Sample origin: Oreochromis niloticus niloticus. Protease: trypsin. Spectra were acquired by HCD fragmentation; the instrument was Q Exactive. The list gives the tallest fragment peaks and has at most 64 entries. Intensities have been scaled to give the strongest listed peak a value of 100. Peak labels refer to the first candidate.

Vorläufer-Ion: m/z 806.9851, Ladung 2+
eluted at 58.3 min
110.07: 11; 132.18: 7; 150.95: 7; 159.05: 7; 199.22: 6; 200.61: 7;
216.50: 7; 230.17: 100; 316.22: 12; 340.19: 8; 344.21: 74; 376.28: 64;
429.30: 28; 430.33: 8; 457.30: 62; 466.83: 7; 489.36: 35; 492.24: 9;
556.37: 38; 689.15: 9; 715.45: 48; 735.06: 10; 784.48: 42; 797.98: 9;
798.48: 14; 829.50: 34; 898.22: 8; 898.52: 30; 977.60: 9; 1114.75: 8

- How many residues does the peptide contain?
  A total of 10 residues.

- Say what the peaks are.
  * 376.28 = y1
* 489.36 = y2
* 715.45 = y4
* 829.50 = y5
* 344.21 = b1
* 457.30 = b2
* 556.37 = b3
* 784.48 = b5
* 898.52 = b6
* 316.22 = a1
* 429.30 = a2
* 797.98 = prec-H2O 2+
* 798.48 = prec-NH3 2+
* 340.19 = PEI internal
* 230.17 = whole tag

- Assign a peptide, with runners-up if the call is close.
  [TMT6plex]-NIVLDNPEIK[TMT6plex] (prob. 0.99)

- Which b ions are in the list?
  b1, b2, b3, b5 and b6.